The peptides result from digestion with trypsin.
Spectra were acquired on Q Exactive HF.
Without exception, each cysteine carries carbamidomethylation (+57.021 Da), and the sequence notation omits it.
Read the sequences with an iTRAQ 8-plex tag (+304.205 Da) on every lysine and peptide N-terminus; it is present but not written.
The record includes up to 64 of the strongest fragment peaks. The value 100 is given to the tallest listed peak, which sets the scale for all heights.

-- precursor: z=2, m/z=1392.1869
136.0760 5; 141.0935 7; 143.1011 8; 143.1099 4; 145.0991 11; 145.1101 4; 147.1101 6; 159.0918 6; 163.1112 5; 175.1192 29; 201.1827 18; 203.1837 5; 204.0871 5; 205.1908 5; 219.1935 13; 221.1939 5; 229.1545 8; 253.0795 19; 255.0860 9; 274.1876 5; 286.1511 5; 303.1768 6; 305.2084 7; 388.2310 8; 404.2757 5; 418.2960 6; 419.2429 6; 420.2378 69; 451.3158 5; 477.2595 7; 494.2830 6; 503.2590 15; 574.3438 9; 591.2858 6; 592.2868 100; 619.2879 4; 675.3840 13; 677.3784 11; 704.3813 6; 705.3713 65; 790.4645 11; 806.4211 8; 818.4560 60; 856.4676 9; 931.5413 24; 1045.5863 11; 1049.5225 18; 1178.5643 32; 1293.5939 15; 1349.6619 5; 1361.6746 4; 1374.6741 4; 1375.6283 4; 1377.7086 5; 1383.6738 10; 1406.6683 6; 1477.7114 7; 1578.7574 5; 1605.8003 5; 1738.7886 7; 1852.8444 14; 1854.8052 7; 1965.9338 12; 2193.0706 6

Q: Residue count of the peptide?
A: Its length is 22 residues.

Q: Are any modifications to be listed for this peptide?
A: No, nothing to report.

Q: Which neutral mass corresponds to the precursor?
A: Applying (m/z − 1.00728) × 2 yields 2782.359 Da.

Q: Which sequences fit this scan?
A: DGDLIINCTAIDEGWMTGTIQR (secure)

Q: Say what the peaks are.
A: 159.09 immonium W | 175.12 y1 | 286.15 y2-NH3 | 303.18 y2 | 420.24 b1 | 477.26 b2 | 592.29 b3 | 675.38 y6 | 677.38 a4 | 705.37 b4 | 790.46 a5 | 806.42 y7 | 818.46 b5 | 931.54 b6 | 1045.59 b7 | 1049.52 y9 | 1178.56 y10 | 1293.59 y11 | 1377.71 b10 | 1383.67 parent-NH3(2+) | 1406.67 y12 | 1477.71 y13 | 1578.76 y14 | 1605.80 b12 | 1738.79 y15 | 1852.84 y16 | 1965.93 y17

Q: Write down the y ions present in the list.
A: y1, y2, y6, y7, y9, y10, y11, y12, y13, y14, y15, y16 and y17.

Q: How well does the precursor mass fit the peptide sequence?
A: The error is +0.7 ppm, given a calculated m/z of 1392.1859.

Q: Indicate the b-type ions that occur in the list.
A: b1, b2, b3, b4, b5, b6, b7, b10 and b12.